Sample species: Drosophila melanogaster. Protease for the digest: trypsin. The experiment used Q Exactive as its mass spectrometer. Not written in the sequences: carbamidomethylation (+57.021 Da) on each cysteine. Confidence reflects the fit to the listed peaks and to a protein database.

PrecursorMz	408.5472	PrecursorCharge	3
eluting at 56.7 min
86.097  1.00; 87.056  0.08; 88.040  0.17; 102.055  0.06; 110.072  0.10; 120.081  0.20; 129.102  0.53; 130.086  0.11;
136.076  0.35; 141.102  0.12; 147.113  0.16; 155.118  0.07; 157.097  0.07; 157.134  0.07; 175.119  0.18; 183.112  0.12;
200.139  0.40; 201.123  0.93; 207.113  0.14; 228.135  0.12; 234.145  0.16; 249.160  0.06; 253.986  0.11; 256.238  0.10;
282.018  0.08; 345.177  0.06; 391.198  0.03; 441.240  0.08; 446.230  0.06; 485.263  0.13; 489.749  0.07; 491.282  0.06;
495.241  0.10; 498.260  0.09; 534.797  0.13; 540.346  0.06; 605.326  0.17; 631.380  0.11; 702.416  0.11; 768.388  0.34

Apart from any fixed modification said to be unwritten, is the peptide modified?
Nope.

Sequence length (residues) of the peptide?
The peptide is 10 residues long.

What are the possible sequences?
1) DLNLYNKESK	very high, 99%

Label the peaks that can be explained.
immonium L/I 86.097, immonium N 87.056, a1 88.040, immonium E 102.055, y1-H2O 129.102, y1-NH3 130.086, immonium Y 136.076, y1 147.113, int. LN-CO 200.139, a2 201.123, int. LN 228.135, y2 234.145, y3-H2O 345.177, int. NLY 391.198, y7++ 441.240, y8-NH3++ 489.749, y4 491.282, y8++ 498.260, y5 605.326, y6 768.388

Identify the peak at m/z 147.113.
At m/z 147.113: y1, corresponding to the last residue (K), charge 1+.

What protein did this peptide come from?
Larval serum protein 1 beta chain (Lsp1beta, P11996), residues 277 to 286.